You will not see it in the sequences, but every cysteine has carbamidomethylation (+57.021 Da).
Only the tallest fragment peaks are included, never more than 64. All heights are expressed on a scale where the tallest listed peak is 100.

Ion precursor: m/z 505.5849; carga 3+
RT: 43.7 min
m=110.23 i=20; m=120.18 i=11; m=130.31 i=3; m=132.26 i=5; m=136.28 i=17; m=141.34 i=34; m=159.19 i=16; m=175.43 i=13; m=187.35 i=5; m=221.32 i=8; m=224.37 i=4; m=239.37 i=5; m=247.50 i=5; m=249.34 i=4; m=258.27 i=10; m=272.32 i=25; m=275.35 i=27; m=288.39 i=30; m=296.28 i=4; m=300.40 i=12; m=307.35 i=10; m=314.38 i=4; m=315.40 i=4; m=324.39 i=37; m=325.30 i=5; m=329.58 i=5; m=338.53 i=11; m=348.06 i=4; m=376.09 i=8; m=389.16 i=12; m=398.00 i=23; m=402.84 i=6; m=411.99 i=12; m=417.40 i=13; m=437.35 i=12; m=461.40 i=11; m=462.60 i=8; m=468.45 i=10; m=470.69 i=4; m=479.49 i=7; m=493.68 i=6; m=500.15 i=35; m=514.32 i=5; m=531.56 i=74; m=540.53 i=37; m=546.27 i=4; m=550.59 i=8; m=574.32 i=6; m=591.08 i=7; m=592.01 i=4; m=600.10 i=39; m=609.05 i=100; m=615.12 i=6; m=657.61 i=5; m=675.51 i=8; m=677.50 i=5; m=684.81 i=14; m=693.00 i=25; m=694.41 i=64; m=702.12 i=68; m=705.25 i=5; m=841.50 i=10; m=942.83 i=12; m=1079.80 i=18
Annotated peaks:
- 175.43: y1 +R
- 272.32: y2 +P
- 288.39: b3 +ESA
- 417.40: y3-18
- 675.51: y5-17
- 120.18: Imm-F
- 136.28: Imm-Y
Best candidate: ESAPGSFFTRYPR
Confidence: 0.60
Also possible: DM[Oxidation]KRFFQEELR 0.05; another sequence or form 0.35
The fragments do not clearly separate these candidates.

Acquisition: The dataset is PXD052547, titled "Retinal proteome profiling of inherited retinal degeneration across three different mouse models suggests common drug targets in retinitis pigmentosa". Material from Mus musculus was analysed. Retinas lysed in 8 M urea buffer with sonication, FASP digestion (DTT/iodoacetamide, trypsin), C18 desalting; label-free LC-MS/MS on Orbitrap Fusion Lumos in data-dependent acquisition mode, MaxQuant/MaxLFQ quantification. Recorded for this sample: material: retina; genotype: RhoP23H/WT heterozygous; health: retinitis pigmentosa model (autosomal dominant). Peptides were produced with trypsin as the protease. Note that the data were acquired on Orbitrap Fusion Lumos with HCD fragmentation. The fragment scans are low resolution (about ±0.5 m/z).